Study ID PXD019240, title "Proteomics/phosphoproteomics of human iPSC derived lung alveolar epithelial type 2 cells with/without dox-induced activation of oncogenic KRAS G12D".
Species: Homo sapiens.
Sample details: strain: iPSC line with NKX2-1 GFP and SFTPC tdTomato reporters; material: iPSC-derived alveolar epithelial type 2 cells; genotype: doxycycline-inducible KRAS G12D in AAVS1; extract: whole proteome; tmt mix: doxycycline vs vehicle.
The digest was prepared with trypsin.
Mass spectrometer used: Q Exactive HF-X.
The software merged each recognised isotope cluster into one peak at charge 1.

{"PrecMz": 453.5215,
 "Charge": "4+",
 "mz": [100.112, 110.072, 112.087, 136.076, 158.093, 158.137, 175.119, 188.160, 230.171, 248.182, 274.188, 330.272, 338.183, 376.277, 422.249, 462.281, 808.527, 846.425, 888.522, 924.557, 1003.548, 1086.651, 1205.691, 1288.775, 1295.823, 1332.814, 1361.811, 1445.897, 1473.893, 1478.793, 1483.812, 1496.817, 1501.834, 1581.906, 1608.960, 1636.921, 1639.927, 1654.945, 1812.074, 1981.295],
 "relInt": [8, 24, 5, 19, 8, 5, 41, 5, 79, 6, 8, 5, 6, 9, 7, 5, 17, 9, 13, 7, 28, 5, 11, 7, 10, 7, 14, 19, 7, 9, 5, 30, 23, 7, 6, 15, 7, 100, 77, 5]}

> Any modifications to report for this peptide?
Yes, it has a TMT 6/10/11-plex tag on the N-terminus, a TMT 6/10/11-plex tag on K2 and a TMT 6/10/11-plex tag on K6.

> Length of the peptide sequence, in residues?
Peptide length = 9 residues.

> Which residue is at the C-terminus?
Arginine [R].

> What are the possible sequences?
[TMT6plex]-GK[TMT6plex]EDDK[TMT6plex]IYR, 0.99

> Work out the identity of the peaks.
112.087 -> R-NH3 immonium, 136.076 -> Y immonium, 158.093 -> y1-NH3, 175.119 -> y1, 230.171 -> whole tag, 338.183 -> y2, 462.281 -> y5^2, 808.527 -> y4, 888.522 -> b4, 1003.548 -> b5, 1445.897 -> a7, 1473.893 -> b7

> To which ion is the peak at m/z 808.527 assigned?
m/z 808.527 is y4: the last 4 residues (KIYR), charge 1+.

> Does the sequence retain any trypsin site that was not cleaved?
Cleavage did not occur after K2 and K6; the total is 2.

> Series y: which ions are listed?
y1, y2, y4 and y5.

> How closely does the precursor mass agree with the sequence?
Calc. m/z 453.5212, error +0.6 ppm.